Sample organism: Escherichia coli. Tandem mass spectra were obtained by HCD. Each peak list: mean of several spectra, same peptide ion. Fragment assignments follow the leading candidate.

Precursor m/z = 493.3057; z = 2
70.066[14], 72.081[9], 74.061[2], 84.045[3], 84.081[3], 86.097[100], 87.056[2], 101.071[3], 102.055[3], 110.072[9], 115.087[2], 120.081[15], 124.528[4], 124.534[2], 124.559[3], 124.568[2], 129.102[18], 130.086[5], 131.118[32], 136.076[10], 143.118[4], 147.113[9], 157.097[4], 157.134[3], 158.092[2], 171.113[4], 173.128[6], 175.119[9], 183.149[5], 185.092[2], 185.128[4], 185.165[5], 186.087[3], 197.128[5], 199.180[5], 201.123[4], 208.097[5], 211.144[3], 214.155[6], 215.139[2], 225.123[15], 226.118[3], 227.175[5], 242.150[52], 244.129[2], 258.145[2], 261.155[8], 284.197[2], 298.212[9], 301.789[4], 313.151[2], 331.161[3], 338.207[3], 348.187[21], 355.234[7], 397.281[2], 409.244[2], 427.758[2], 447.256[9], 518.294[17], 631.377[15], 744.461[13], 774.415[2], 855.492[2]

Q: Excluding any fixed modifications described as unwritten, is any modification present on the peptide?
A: The answer is no.

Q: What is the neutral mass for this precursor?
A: 984.597 Da [(m/z − 1.00728) × 2].

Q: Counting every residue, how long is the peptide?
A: 9 residues in total.

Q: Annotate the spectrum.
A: [(86.097, "L/I immonium"), (242.150, "b_2"), (348.187, "y_3"), (129.102, "y_1-H2O"), (518.294, "y_5"), (631.377, "y_6"), (225.123, "b_2-NH3"), (744.461, "y_7"), (447.256, "y_4"), (298.212, "internal IIA"), (72.081, "V immonium"), (147.113, "y_1"), (261.155, "y_2"), (355.234, "b_3"), (214.155, "a_2"), (227.175, "internal II"), (199.180, "internal II-CO"), (130.086, "y_1-NH3"), (171.113, "internal AV"), (185.128, "internal IA"), (143.118, "internal AV-CO"), (101.071, "Q immonium"), (84.081, "K-NH3 immonium"), (331.161, "y_3-NH3"), (157.134, "internal IA-CO"), (84.045, "Q-NH3 immonium"), (338.207, "b_3-NH3"), (244.129, "y_2-NH3"), (258.145, "internal AVS"), (427.758, "y_8-H2O 2+"), (87.056, "N immonium"), (284.197, "internal IAV"), (397.281, "internal IIAV"), (855.492, "y_8-NH3")]

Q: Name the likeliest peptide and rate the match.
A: LQIIAVSNK
Assignment confidence: confident

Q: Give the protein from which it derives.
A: Probable zinc protease PqqL (pqqL, P31828), residues 544 to 552.